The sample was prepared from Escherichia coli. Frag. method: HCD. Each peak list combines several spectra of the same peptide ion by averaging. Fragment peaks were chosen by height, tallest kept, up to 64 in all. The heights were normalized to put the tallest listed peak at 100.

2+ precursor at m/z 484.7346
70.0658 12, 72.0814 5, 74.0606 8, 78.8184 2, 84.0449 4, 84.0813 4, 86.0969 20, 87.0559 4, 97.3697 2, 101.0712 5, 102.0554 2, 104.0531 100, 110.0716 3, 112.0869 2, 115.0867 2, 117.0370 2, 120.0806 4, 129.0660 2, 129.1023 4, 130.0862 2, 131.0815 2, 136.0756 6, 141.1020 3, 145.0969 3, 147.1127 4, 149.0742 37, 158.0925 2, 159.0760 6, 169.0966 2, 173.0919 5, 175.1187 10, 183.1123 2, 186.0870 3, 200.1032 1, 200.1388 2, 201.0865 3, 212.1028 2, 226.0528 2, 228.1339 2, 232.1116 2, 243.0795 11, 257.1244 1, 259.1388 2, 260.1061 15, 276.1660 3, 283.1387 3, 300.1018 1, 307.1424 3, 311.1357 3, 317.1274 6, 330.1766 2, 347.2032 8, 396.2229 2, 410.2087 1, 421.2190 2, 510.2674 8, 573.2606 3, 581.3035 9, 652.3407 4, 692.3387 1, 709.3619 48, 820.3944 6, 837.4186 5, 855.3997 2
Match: MQGAAYATR
Estimated probability: 0.99
PTMs: none
Chemical formula: C40H65N13O13S
Calculated mass: 967.4546 Da
Bonds covered: 8 of 8
Protein's organism: Escherichia coli
Order not fixed by the main ion series: none
Assigned peaks:
70.0658 12 "unknown", 72.0814 5 "unknown", 74.0606 8 "imm T", 78.8184 2 "unknown", 84.0449 4 "imm Q-NH3", 84.0813 4 "unknown", 86.0969 20 "unknown", 87.0559 4 "unknown", 97.3697 2 "unknown", 101.0712 5 "imm Q", 102.0554 2 "unknown", 104.0531 100 "imm M", 110.0716 3 "unknown", 112.0869 2 "imm R-NH3", 115.0867 2 "unknown", 117.0370 2 "unknown", 120.0806 4 "unknown", 129.0660 2 "internal GA", 129.1023 4 "unknown", 130.0862 2 "unknown", 131.0815 2 "unknown", 136.0756 6 "imm Y", 141.1020 3 "unknown", 145.0969 3 "internal AT-CO", 147.1127 4 "unknown", 149.0742 37 "unknown", 158.0925 2 "y1-NH3", 159.0760 6 "unknown", 169.0966 2 "unknown", 173.0919 5 "internal AT", 175.1187 10 "y1", 183.1123 2 "unknown", 186.0870 3 "internal QG", 200.1032 1 "internal GAA", 200.1388 2 "unknown", 201.0865 3 "unknown", 212.1028 2 "unknown", 226.0528 2 "unknown", 228.1339 2 "unknown", 232.1116 2 "a2", 243.0795 11 "b2-NH3", 257.1244 1 "internal QGA", 259.1388 2 "y2-NH3", 260.1061 15 "b2", 276.1660 3 "y2", 283.1387 3 "unknown", 300.1018 1 "b3-NH3", 307.1424 3 "unknown", 311.1357 3 "unknown", 317.1274 6 "b3", 330.1766 2 "y3-NH3", 347.2032 8 "y3", 396.2229 2 "unknown", 410.2087 1 "y8-H2O++", 421.2190 2 "unknown", 510.2674 8 "y4", 573.2606 3 "unknown", 581.3035 9 "y5", 652.3407 4 "y6", 692.3387 1 "y7-NH3", 709.3619 48 "y7", 820.3944 6 "y8-NH3", 837.4186 5 "y8", 855.3997 2 "unknown"